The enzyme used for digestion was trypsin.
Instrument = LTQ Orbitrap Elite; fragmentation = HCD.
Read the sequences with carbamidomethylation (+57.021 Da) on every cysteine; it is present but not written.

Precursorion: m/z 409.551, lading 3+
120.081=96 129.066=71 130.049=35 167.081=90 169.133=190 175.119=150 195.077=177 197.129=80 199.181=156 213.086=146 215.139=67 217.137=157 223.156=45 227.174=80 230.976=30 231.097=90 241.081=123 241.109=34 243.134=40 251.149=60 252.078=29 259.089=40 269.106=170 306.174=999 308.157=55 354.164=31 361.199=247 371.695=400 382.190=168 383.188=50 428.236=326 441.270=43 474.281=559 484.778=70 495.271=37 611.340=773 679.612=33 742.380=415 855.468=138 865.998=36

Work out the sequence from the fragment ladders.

The uncharged mass of the precursor at m/z 409.551 (3+) is 1225.631 Da.

From the C-terminus, the y series, with water plus one proton (19.018) as its origin:
y1 175.119: +156.101 = R
y2 361.199: +186.080 = W
y3 474.281: +113.082 = L/I
y4 611.340: +137.059 = H
y5 742.380: +131.040 = M
y6 855.468: +113.088 = L/I
End of the y ladder to MH+: 371.17 = an open gap

Result: {371.17}LMHLWR, incomplete where a mass is shown. Read L as L or I.

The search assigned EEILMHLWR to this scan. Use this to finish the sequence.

371.17 Da is EEI, whose residues add up to 371.169.
The peptide's calculated mass is 1225.628 Da.

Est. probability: 99%
Fragment matches: 306.17 is y4 2+; 611.34 is y4; 474.28 is y3; 742.38 is y5; 371.70 is y5 2+; 428.24 is y6 2+; 361.20 is y2; 269.11 is int. MH; 382.19 is int. LMH; 199.18 is int. IL-CO; 175.12 is y1; 855.47 is y6; 241.08 is b2-H2O; 231.10 is a2; 227.17 is int. IL; 484.78 is y7 2+; 215.14 is int. EI-CO; 251.15 is int. HL; 223.16 is int. HL-CO; 259.09 is b2; 243.13 is int. EI; 495.27 is int. ILMH; 241.11 is int. MH-CO; 354.16 is b3-H2O